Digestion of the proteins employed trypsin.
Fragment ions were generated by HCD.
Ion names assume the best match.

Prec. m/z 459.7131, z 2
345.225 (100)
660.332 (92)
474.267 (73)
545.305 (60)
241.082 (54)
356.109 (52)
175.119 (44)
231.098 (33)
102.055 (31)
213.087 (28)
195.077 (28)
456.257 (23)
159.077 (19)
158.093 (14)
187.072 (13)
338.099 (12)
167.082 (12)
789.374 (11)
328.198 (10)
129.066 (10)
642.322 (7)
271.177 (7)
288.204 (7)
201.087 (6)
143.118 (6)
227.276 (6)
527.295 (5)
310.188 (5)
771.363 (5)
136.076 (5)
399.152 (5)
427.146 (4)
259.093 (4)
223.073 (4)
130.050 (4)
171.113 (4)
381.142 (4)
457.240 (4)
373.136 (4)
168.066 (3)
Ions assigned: 175.119 is y1 +R, 288.204 is y2 +L, 345.225 is y3 +G, 474.267 is y4 +E, 545.305 is y5 +A, 660.332 is y6 +D, 789.374 is y7 +E, 259.093 is b2 +EE, 158.093 is y1-NH3, 271.177 is y2-NH3, 328.198 is y3-NH3, 456.257 is y4-H2O, 457.240 is y4-NH3, 527.295 is y5-H2O, 642.322 is y6-H2O, 771.363 is y7-H2O, 241.082 is b2-H2O, 356.109 is b3-H2O, 427.146 is b4-H2O, 102.055 is a1, 231.098 is a2, 143.118 is int(GL-CO), 159.077 is int(DA-CO), 171.113 is int(GL), 187.072 is int(DA), 201.087 is int(AE), 373.136 is int(DAEG)
Possible identities: {"EEDAEGLR": "99%"}
Modifications: none
Formula: C36H59N11O17
Error: +2.8 ppm
Share of listed intensity explained: 85%
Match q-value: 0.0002
Measured neutral mass: 917.412 Da
Order not shown by the fragments: none